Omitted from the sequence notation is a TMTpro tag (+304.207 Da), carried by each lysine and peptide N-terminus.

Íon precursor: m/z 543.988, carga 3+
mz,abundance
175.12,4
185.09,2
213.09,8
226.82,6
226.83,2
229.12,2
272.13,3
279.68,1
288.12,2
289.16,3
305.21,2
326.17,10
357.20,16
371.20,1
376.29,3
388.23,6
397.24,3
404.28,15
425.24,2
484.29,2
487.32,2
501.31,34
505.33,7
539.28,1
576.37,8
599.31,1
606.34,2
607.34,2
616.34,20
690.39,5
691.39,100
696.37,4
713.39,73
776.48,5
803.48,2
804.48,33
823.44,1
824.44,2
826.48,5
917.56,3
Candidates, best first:
1) VTADILPDLVNR: confident, 99%
Formula: C66[13C]7H125N17[15N]2O22 | Explained intensity: 94% | Bonds covered: 11 of 11 | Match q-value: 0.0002 | Protein: DUF1585 domain-containing protein (Bd2532, Q6MK78) | Location: 321-332 | Residues whose order the peaks leave open: none
Peaks accounted for: y1 at 175.12, internal PD-CO at 185.09, internal PD at 213.09, internal DI at 229.12, y2-NH3 at 272.13, internal TAD at 288.12, y2 at 289.16, tag ion at 305.21, internal LPD at 326.17, y6 2+ at 357.20, y3-NH3 at 371.20, a1 at 376.29, y3 at 388.23, b1 at 404.28, internal PDLV at 425.24, y4-NH3 at 484.29, b2-H2O at 487.32, y4 at 501.31, b2 at 505.33, internal PDLVN at 539.28, b3 at 576.37, y5-NH3 at 599.31, y5 at 616.34, b4 at 691.39, y6-NH3 at 696.37, y6 at 713.39, a5 at 776.48, b5 at 804.48, y7 at 826.48, b6 at 917.56

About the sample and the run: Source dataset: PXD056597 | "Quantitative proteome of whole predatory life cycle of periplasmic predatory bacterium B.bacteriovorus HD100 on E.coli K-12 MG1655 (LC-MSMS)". The sample derives from Bdellovibrio bacteriovorus HD100. Digestion of the proteins employed trypsin. Data were collected on Orbitrap Fusion Lumos.